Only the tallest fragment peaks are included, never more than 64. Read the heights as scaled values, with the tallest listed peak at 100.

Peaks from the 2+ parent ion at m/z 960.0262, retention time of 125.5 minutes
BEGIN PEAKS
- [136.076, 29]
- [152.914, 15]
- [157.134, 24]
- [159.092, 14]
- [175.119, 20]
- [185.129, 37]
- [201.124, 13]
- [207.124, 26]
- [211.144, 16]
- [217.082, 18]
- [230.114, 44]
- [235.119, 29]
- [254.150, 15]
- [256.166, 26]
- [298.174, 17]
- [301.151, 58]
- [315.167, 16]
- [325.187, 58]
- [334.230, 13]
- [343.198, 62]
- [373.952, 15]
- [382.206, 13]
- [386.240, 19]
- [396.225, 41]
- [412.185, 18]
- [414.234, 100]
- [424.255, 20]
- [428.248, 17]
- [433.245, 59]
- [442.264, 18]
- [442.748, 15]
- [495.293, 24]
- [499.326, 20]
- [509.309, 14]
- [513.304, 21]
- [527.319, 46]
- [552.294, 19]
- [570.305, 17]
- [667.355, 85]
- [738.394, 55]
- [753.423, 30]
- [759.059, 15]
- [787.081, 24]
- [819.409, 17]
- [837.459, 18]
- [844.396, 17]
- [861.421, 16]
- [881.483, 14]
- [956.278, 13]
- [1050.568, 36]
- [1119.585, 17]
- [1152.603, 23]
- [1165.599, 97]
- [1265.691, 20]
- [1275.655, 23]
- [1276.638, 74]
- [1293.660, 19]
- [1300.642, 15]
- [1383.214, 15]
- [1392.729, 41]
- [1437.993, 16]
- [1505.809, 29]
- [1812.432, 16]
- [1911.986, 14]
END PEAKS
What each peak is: y4 = 433.245, y5 = 570.305, y6 = 667.355, y7 = 738.394, y8 = 837.459, y11 = 1050.568, y12 = 1165.599, y13 = 1293.660, y14 = 1392.729, y15 = 1505.809, b2 = 185.129, b4 = 343.198, b5 = 414.234, b6 = 527.319, y13-NH3 = 1276.638, b3-H2O = 254.150, b4-H2O = 325.187, b5-H2O = 396.225, b6-H2O = 509.309, a2 = 157.134, a5 = 386.240, a6 = 499.326, int IS = 201.124, int PH-CO = 207.124, int PL = 211.144, int SAA = 230.114, int PH = 235.119, int AAL = 256.166
Ranked matches:
- AISAALVQN[Deamidated]GGVVAPHPLGF 99%
Mods: deamidation on N9; Molecular formula: C88H139N23O25; Precursor error: +3.4 ppm; Share of listed intensity explained: 62%; Backbone bonds with an ion: 12 of 19; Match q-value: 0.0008; From protein: Very long-chain specific acyl-CoA dehydrogenase, mitochondrial (acadvl, A0A8C4NIA6); Protein positions: 636-655; Taxon: Dicentrarchus labrax; Observed mass: 1918.038 Da

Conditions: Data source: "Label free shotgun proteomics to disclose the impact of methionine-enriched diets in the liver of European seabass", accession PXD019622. The specimen is from Dicentrarchus labrax. The sample: material: liver; time: 85 days of feeding. Peptides were generated by digestion with trypsin. Analysis was carried out on Q Exactive.